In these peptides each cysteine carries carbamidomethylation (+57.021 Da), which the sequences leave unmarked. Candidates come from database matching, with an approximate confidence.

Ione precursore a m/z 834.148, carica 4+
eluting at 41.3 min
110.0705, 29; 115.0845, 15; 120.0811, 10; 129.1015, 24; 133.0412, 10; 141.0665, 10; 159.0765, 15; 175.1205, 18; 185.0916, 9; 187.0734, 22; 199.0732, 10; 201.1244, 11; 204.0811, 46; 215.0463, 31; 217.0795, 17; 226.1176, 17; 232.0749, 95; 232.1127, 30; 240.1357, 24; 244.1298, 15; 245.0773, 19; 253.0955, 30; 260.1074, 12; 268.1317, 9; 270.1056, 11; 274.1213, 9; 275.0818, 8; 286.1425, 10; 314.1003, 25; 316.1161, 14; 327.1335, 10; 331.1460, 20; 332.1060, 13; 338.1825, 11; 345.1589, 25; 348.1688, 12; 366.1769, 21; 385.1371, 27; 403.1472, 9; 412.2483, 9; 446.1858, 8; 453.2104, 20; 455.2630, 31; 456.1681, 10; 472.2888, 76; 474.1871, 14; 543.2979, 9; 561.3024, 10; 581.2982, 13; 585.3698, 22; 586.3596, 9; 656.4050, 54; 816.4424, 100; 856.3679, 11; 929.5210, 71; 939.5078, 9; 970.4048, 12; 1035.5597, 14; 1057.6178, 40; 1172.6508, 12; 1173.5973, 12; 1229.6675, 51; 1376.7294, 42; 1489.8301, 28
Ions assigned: 175.1205 y1 +R; 472.2888 y4 +PSL; 585.3698 y5 +L; 656.4050 y6 +A; 816.4424 y7 +C; 929.5210 y8 +I; 1057.6178 y9 +K; 1172.6508 y10 +D; 1229.6675 y11 +G; 1376.7294 y12 +F; 1489.8301 y13 +I; 581.2982 y15^3 +HD; 1035.5597 y18^2 +KSL; 232.0749 b2 +AC; 331.1460 b3 +V; 455.2630 y4-NH3; 856.3679 b16-H2O^2; 970.4048 b18-H2O^2; 204.0811 a2; 141.0665 internal SA-H2O; 159.0765 internal SA; 185.0916 internal PS; 199.0732 internal ES-H2O; 201.1244 internal SL; 217.0795 internal ES; 232.1127 internal CV-CO; 244.1298 internal DK; 245.0773 internal DE; 260.1074 internal CV; 274.1213 internal IC; 275.0818 internal NC; 314.1003 internal DES-H2O; 316.1161 internal ADE; 332.1060 internal DES; 338.1825 internal SLH; 345.1589 internal ICA; 366.1769 internal LHD; 403.1472 internal ADES; 453.2104 internal SLHD; 110.0705 H immonium; 120.0811 F immonium; 133.0412 C(cam) immonium
Top candidate: ACVADESAANCDKSLHDIFGDKICALPSLR [0.99]
Mods: only the fixed ones; Matched intensity: 77%; Backbone bonds with an ion: 15 of 29; Stretches of unproven order: A1-C2, A4-D12, K13-L15, H16-D17, P27-L29

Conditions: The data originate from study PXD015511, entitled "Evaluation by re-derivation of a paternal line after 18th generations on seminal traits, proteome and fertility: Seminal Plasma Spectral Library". The sample originates from Oryctolagus cuniculus. Digestion of the proteins employed trypsin. Data were collected on TripleTOF 5600.